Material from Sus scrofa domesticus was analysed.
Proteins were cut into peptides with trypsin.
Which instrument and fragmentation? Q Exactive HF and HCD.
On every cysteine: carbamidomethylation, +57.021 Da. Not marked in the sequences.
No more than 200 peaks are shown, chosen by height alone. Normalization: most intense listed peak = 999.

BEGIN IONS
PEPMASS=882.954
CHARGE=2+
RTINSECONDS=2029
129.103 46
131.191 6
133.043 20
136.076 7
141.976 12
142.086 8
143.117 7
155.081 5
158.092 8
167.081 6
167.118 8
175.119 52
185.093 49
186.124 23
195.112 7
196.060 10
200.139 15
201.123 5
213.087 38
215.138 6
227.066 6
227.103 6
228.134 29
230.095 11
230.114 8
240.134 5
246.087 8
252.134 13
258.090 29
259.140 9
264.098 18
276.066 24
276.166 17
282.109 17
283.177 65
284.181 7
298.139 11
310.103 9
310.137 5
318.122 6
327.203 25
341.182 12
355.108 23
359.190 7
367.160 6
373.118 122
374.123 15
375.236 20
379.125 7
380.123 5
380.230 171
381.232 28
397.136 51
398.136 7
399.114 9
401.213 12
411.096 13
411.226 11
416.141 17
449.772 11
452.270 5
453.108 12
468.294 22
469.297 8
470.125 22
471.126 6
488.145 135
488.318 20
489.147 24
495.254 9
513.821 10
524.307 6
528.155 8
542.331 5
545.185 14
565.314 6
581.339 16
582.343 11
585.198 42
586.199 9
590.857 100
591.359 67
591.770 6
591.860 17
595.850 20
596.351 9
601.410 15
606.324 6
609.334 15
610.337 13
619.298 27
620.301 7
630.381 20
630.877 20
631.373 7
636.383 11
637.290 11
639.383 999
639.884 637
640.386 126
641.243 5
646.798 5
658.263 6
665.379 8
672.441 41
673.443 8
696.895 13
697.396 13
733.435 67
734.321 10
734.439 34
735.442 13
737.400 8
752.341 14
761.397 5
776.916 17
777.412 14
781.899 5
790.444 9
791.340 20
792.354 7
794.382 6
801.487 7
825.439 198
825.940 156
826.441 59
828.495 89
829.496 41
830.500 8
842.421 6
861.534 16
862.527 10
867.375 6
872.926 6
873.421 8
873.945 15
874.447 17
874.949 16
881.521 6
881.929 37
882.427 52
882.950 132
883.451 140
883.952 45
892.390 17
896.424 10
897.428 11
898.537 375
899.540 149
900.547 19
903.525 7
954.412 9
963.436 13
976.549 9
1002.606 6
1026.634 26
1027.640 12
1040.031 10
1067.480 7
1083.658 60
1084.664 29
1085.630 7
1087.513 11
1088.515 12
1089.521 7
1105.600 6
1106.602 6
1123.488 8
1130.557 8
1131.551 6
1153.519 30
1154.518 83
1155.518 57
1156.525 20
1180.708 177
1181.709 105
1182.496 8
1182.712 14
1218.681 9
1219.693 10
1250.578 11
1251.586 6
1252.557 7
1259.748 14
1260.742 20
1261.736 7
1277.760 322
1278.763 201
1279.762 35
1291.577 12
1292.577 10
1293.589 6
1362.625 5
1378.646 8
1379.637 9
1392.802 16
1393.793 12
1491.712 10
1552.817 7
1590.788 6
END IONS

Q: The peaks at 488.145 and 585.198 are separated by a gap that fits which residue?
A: gap=97.053; residue=proline (P); residue mass=97.053

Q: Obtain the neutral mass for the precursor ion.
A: From (m/z − 1.00728) × 2 we get 1763.893 Da.

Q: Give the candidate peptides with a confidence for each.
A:
* DPCDPPGKPEAIIVTR (prob. 0.99)

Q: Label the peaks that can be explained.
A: 175.119 [y1 +R], 276.166 [y2 +T], 375.236 [y3 +V], 488.318 [y4 +I], 601.410 [y5 +I], 672.441 [y6 +A], 801.487 [y7 +E], 898.537 [y8 +P], 449.772 [y8++], 1026.634 [y9 +K], 513.821 [y9++], 1083.658 [y10 +G], 542.331 [y10++], 1180.708 [y11 +P], 590.857 [y11++], 1277.760 [y12 +P], 639.383 [y12++], 696.895 [y13++ +D], 1552.817 [y14 +C], 776.916 [y14++], 825.439 [y15++ +P], 213.087 [b2 +DP], 373.118 [b3 +C], 488.145 [b4 +D], 585.198 [b5 +P], 867.375 [b8 +PGK], 1590.788 [b15], 158.092 [y1-NH3], 259.140 [y2-NH3], 1259.748 [y12-H2O], 1260.742 [y12-NH3], 630.381 [y12-H2O++], 355.108 [b3-H2O], 185.093 [a2], 873.945 [precursor-H2O++], 882.950 [precursor++], 155.081 [int PG], 167.118 [int PP-CO], 186.124 [int GK], 195.112 [int PP], 201.123 [int VT], 227.103 [int PE], 230.095 [int PC-CO], 252.134 [int PPG], 258.090 [int PC], 276.066 [int CD], 283.177 [int PGK], 298.139 [int PEA], 367.160 [int DPPG], 380.230 [int PPGK], 411.226 [int PEAI], 524.307 [int PEAII], 606.324 [int PPGKPE], 133.043 [imm. C(cam)], 284.181 [int PGK isotope], 374.123 [b3 isotope], 381.232 [int PPGK isotope], 489.147 [b4 isotope], 586.199 [b5 isotope], 591.359 [y11++ isotope], 591.860 [y11++ 2nd isotope], 630.877 [y12-H2O++ isotope], 631.373 [y12-H2O++ 2nd isotope], 639.884 [y12++ isotope], 640.386 [y12++ 2nd isotope], 673.443 [y6 isotope], 697.396 [y13++ isotope], 777.412 [y14++ isotope], 825.940 [y15++ isotope], 826.441 [y15++ 2nd isotope], 874.447 [precursor-H2O++ isotope], 874.949 [precursor-H2O++ 2nd isotope], 883.451 [precursor++ isotope], 883.952 [precursor++ 2nd isotope], 899.540 [y8 isotope], 900.547 [y8 2nd isotope], 1027.640 [y9 isotope], 1084.664 [y10 isotope], 1181.709 [y11 isotope], 1182.712 [y11 2nd isotope], 1261.736 [y12-NH3 isotope], 1278.763 [y12 isotope], 1279.762 [y12 2nd isotope]

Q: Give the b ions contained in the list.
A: b2, b3, b4, b5, b8 and b15.

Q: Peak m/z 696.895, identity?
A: It is y13++ at m/z 696.895: the last 13 residues (DPPGKPEAIIVTR), charge 2+.

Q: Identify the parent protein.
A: Titin (A0A480SN35), residues 17212 to 17227; the same sequence is also encoded elsewhere (other genes: 15).